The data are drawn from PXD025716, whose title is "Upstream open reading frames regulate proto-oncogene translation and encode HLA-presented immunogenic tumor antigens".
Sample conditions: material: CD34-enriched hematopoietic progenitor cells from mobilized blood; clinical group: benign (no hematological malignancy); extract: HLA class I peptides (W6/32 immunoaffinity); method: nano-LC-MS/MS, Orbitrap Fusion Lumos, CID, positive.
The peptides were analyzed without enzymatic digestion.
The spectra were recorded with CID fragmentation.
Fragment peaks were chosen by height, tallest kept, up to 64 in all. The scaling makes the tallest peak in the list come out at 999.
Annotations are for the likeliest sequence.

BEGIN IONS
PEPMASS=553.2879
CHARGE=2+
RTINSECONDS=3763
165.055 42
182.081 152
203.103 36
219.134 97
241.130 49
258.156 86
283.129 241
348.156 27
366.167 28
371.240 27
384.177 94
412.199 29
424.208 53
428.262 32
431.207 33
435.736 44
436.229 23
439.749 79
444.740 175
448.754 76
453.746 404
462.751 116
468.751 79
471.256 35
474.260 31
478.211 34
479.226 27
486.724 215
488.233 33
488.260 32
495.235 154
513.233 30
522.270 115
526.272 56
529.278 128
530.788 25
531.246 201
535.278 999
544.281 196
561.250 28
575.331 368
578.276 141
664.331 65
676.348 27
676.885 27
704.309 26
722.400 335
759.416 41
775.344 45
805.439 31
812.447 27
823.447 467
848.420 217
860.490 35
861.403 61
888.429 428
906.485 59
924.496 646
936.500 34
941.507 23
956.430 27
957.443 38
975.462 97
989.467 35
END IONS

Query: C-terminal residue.
Tyrosine (Y).

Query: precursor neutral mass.
1104.561 Da, from (m/z − 1.00728) × 2.

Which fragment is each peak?
y1 = 182.081; internal-TT = 203.103; b2-NH3 = 241.130; b2 = 258.156; y2 = 283.129; y3-H2O = 366.167; b3 = 371.240; y3 = 384.177; b4 = 428.262; b8-H2O(2+) = 453.746; b8(2+) = 462.751; y4-H2O = 513.233; y4 = 531.246; parent-H2O(2+) = 544.281; b5 = 575.331; b6 = 722.400; b7-H2O = 805.439; b7 = 823.447; y7 = 848.420; b8-H2O = 906.485; b8 = 924.496

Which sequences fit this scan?
TRLGFFTTY, probability 99%
Probable co-eluting peptide: KMWEEAISL, charge 2, m/z 553.78; its peaks: y2 = 219.134; b5 = 704.309; b6 = 775.344; b7 = 888.429; b8 = 975.462